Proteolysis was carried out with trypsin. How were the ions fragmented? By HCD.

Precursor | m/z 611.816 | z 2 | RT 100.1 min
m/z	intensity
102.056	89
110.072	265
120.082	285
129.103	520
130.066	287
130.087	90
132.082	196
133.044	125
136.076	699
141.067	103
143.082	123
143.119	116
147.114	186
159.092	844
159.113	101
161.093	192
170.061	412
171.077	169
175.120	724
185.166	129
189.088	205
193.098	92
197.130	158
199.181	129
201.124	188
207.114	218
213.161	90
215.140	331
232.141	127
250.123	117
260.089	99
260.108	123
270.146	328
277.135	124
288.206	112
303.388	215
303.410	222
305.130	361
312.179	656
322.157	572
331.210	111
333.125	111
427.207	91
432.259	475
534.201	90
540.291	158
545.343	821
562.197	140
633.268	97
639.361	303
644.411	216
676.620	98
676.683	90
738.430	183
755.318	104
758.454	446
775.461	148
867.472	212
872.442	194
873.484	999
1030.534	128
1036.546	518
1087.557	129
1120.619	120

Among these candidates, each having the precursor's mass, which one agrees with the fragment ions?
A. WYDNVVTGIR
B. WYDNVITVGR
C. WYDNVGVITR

B, which is WYDNVITVGR. For the b and y ions, the match counts are 7 for A, 9 for B and 6 for C.

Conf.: 99%
Matched peaks: y1 = 175.120, y2 = 232.141, y3 = 331.210, y4 = 432.259, y5 = 545.343, y6 = 644.411, y7 = 758.454, y8 = 873.484, y9 = 1036.546, b4-NH3 = 562.197, a2 = 322.157, int(VI-CO) = 185.166, int(IT-H2O) = 197.130, int(TV) = 201.124, int(VI) = 213.161, int(IT) = 215.140, Imm-Y = 136.076, Imm-W = 159.092
Another precursor seems to contribute: TSVLSGDSGYEVVLDHR/3 at m/z 611.97, with b2 = 189.088, y2 = 312.179, y3 = 427.207, y4 = 540.291, y5 = 639.361, y6 = 738.430, y7 = 867.472, y8 = 1030.534, y9 = 1087.557